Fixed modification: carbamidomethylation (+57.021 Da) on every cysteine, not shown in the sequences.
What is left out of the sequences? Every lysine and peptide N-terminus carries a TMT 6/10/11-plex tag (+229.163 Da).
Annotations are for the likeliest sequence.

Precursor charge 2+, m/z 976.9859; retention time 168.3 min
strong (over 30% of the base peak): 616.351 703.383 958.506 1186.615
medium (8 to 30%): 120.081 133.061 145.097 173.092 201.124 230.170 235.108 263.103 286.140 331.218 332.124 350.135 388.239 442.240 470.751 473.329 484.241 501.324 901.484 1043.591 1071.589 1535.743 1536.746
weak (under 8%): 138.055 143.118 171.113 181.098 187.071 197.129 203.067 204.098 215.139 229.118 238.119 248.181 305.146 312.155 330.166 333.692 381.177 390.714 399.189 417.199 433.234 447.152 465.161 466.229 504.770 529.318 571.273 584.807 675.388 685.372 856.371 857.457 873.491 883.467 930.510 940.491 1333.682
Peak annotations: 120.08: imm F, 133.06: y1+, 143.12: internal GL-CO, 145.10: internal TA-CO, 171.11: internal GL, 173.09: internal TA, 187.07: y2-NH3+, 197.13: internal IT-H2O, 201.12: internal LD-CO, 203.07: internal DS, 204.10: y2+, 215.14: internal IT, 229.12: internal LD, 230.17: intact tag, 235.11: internal FS, 263.10: internal DF, 286.14: internal GLD, 305.15: y3+, 312.16: internal DIT-H2O, 330.17: internal DIT, 331.22: b1+, 332.12: internal DFS-H2O, 350.14: internal DFS, 388.24: b2+, 417.20: internal SDIT, 465.16: internal DFSD, 473.33: a3+, 484.24: internal PTGID, 501.32: b3+, 616.35: b4+, 675.39: a5+, 685.37: b5-H2O+, 703.38: b5+, 873.49: a7+, 883.47: b7-H2O+, 901.48: b7+, 930.51: a8+, 940.49: b8-H2O+, 958.51: b8+, 1043.59: a9+, 1071.59: b9+, 1186.62: b10+, 1333.68: b11+, 1535.74: b13+, 1536.75: b13+ isotope
Rank 1: TGLDSPTGIDFSDITAN (confident)
Modifications: only the fixed ones
Monoisotopic mass: 1951.9578 Da
Precursor error: -0.3 ppm
Intensity explained: 87%
Cleavages seen: 14 of 16
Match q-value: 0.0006
From protein: Fibronectin (FN1, P02751)
Position in protein: 1447-1463
Order not shown by the fragments: P6-T7, S12-D13

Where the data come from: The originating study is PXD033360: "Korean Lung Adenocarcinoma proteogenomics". The sample was sourced from Homo sapiens. Recorded for this sample: material: lung tissue; clinical group: never-smoker lung adenocarcinoma without EGFR or ALK alteration; extract: tryptic peptides, high-pH reversed-phase fraction, global proteome; fraction: 3. The proteins had been digested by trypsin. The peptide ions were fragmented by HCD; the mass spectrometer was Q Exactive.